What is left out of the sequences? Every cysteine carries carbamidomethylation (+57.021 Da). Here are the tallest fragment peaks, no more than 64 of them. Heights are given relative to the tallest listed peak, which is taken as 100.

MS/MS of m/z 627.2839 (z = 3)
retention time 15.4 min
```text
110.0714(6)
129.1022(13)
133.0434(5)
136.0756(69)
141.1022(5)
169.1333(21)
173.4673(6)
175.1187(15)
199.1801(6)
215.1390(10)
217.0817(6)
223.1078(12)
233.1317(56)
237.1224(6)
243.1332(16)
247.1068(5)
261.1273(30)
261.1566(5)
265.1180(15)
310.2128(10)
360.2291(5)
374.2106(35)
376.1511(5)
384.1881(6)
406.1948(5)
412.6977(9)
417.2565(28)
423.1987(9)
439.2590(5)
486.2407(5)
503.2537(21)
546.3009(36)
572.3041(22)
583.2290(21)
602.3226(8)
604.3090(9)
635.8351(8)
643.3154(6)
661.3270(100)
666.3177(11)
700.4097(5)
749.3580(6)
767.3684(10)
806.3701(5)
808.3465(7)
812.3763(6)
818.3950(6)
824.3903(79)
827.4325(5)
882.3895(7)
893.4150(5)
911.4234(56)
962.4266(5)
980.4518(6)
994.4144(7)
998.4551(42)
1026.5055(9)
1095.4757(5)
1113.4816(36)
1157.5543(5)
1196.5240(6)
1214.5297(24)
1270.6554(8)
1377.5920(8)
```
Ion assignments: y1 +R 175.1187, y2 +K[GG] 417.2565, y3 +E 546.3009, y4 +D 661.3270, y5 +Y 824.3903, y5++ 412.6977, y6 +S 911.4234, y7 +S 998.4551, y8 +D 1113.4816, y9 +T 1214.5297, y10 +Y 1377.5920, b2 +M[Oxidation]L 261.1273, b3 +L 374.2106, b4 +E 503.2537, b5 +Y 666.3177, b6 +T 767.3684, b7 +D 882.3895, y4-H2O 643.3154, y6-H2O 893.4150, y7-H2O 980.4518, y8-H2O 1095.4757, y9-H2O 1196.5240, b3-CH4SO 310.2128, b4-CH4SO 439.2590, b5-CH4SO 602.3226, b6-H2O 749.3580, b7-CH4SO 818.3950, a2 233.1317, internal-LE-CO 215.1390, internal-TD 217.0817, internal-YT-CO 237.1224, internal-LE 243.1332, internal-YT-H2O 247.1068, internal-YT 265.1180, internal-LEY 406.1948, immonium Y 136.0756
Leading candidate: M[Oxidation]LLEYTDSSYDEK[GG]R (99%)
PTMs: oxidation on M1 and a diglycine remnant of ubiquitin on K13
Elemental formula: C79H122N20O31S
Calculated monoisotopic mass: 1878.8306 Da
Explained intensity: 78%
Cleavages seen: 12 of 13
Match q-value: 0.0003
Source protein: Glutathione S-transferase Mu 1 (Gstm1, P10649)
Protein positions: 19-32
Taxon: Mus musculus
Neutral mass: 1878.830 Da
Order not fixed by the main ion series: M1-L2

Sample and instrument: The sample comes from Mus musculus. Proteins were digested with trypsin. The measurements used Orbitrap Fusion as the mass spectrometer and HCD for fragmentation.